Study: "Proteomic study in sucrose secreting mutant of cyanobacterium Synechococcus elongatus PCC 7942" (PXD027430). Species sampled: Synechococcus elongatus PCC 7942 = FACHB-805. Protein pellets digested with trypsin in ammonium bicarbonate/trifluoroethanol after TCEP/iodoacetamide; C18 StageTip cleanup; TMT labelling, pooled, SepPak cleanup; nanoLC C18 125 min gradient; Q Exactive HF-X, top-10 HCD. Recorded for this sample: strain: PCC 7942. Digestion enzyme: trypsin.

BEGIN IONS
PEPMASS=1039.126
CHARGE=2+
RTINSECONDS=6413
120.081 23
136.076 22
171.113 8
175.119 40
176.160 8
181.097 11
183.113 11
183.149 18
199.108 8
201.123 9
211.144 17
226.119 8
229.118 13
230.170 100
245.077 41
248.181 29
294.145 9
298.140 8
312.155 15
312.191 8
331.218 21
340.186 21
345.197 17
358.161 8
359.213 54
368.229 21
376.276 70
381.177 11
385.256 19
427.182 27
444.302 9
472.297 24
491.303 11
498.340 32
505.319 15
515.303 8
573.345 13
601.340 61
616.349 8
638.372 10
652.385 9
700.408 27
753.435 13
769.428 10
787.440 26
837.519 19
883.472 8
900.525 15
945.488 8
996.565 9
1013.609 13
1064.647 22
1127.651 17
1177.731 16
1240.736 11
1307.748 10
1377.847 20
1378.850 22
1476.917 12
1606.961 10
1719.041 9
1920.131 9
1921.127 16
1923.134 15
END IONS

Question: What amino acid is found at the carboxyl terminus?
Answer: R, arginine.

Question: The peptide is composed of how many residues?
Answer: 17 amino acid residues.

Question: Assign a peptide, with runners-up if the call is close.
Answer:
1. (tmt)-ELEVSLLGGIPLEIPLR | 0.99

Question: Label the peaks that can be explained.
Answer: 171.11 is int LG; 175.12 is y1; 183.11 is int SL-18; 183.15 is int IP-28; 201.12 is int SL; 211.14 is int IP; 229.12 is int EV; 230.17 is cleaved tag; 331.22 is a1; 340.19 is int PLE; 359.21 is b1; 368.23 is y3-17; 385.26 is y3; 444.30 is a2; 472.30 is b2; 498.34 is y4; 573.35 is a3; 601.34 is b3; 700.41 is b4; 769.43 is b5-18; 787.44 is b5; 837.52 is y7; 900.53 is b6; 1013.61 is b7; 1064.65 is y10; 1127.65 is b9; 1177.73 is y11; 1240.74 is b10; 1377.85 is y13; 1378.85 is y13 isotope; 1476.92 is y14; 1719.04 is y16